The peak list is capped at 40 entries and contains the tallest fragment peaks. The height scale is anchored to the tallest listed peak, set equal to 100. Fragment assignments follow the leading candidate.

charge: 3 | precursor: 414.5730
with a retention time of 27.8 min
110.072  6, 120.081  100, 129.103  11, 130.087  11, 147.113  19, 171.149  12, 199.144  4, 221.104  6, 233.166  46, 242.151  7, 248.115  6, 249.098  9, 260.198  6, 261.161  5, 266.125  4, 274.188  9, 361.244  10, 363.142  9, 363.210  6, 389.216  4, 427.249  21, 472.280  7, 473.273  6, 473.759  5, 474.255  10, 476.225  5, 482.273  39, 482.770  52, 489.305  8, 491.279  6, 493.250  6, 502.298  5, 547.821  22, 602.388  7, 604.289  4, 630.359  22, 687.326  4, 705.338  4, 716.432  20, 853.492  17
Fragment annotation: 110.072 [Imm-H] | 120.081 [Imm-F] | 129.103 [y1-H2O] | 130.087 [y1-NH3] | 147.113 [y1] | 233.166 [a2] | 242.151 [internal IQ] | 260.198 [y2] | 261.161 [b2] | 266.125 [internal QH] | 361.244 [y3] | 389.216 [b3] | 427.249 [y7(2+)] | 472.280 [y4-NH3] | 482.273 [y8-H2O(2+)] | 482.770 [y8-NH3(2+)] | 489.305 [y4] | 491.279 [y8(2+)] | 493.250 [internal IQHN] | 547.821 [y9(2+)] | 602.388 [y5] | 716.432 [y6] | 853.492 [y7]
Likeliest peptide: FIQHNLQTLK (prob. 0.99)
Modified residues: none
Chemical formula: C57H92N16O15
Theoretical neutral mass: 1240.6928 Da
Precursor mass error: +3.5 ppm
Bond coverage: 9 of 9
Protein: Lysophosphatidic acid receptor 6 (LPAR6, P43657)
Location: 325-334
Taxon: Homo sapiens
Residues the ladder does not order: none

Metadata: The biological material was derived from Homo sapiens. Which fragmentation method? HCD.